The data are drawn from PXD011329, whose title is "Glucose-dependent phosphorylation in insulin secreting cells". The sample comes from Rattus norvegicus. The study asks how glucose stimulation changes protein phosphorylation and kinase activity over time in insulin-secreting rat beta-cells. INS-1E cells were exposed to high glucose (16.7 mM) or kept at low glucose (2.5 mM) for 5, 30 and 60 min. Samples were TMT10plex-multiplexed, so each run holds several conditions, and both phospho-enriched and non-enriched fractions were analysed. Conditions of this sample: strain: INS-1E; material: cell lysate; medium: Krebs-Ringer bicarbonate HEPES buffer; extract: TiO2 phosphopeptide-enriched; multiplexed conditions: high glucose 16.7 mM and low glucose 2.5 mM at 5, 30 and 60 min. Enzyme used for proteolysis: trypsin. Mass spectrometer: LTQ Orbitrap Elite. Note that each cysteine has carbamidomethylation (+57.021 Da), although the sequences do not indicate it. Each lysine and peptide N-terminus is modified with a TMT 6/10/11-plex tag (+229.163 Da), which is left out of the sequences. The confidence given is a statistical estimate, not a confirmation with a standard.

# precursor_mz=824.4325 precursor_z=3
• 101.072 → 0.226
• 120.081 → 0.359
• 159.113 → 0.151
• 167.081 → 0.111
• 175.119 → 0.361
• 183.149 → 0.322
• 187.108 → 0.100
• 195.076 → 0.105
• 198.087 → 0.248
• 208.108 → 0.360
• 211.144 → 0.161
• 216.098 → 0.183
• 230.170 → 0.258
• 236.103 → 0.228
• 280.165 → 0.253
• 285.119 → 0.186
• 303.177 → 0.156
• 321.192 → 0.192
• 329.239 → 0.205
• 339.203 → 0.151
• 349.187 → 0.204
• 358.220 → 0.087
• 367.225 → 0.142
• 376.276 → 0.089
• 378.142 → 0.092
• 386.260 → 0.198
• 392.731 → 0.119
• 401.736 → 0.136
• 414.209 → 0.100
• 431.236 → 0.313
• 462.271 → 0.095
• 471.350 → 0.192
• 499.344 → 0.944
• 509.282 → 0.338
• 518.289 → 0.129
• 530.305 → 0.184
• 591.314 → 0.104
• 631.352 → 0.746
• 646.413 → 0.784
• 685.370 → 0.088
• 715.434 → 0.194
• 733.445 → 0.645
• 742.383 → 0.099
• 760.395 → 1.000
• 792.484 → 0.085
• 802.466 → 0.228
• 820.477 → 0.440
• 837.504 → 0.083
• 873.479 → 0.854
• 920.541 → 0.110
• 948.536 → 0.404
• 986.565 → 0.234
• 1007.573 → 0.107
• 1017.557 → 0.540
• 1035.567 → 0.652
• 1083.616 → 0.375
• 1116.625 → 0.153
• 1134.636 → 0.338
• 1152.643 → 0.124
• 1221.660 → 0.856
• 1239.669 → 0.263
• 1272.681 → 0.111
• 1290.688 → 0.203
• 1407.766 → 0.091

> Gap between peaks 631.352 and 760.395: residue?
The spacing comes out at 129.043. That corresponds to glutamate (E), residue mass 129.043.

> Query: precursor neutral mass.
Evaluating 3 × (m/z − 1.00728) gives 2470.276 Da.

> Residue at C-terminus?
Residue: arginine (R).

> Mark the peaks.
{"101.072": "imm Q", "120.081": "imm F", "159.113": "SV-28 internal", "175.119": "y1", "183.149": "PL-28 internal", "187.108": "SV internal", "198.087": "SQ-18 internal", "211.144": "PL internal", "216.098": "SQ internal", "230.170": "tag ion", "303.177": "y2", "329.239": "b1", "378.142": "S[+79.9663]PL internal", "386.260": "b2", "414.209": "y3-17", "431.236": "y3", "471.350": "a3", "499.344": "b3", "530.305": "y4", "631.352": "y5", "646.413": "b4", "715.434": "b5-18", "733.445": "b5", "742.383": "y6-18", "760.395": "y6", "792.484": "a6", "802.466": "b6-18", "820.477": "b6", "873.479": "y7", "920.541": "a7", "948.536": "b7", "986.565": "y8", "1007.573": "a8", "1017.557": "b8-18", "1035.567": "b8", "1083.616": "y9", "1116.625": "b9-18", "1134.636": "b9", "1152.643": "y10-98", "1221.660": "b10", "1239.669": "y11-98", "1290.688": "b11-98"}

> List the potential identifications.
VGIFSSQSVSS[+79.9663]PLLETVQQR
Probability: 0.95

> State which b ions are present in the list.
b1, b2, b3, b4, b5, b6, b7, b8, b9 and b10.

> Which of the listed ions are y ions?
y1, y2, y3, y4, y5, y6, y7, y8 and y9.

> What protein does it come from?
Serine/arginine repetitive matrix 2 (Srrm2, A0A8I6A2Y2), residues 1352 to 1371.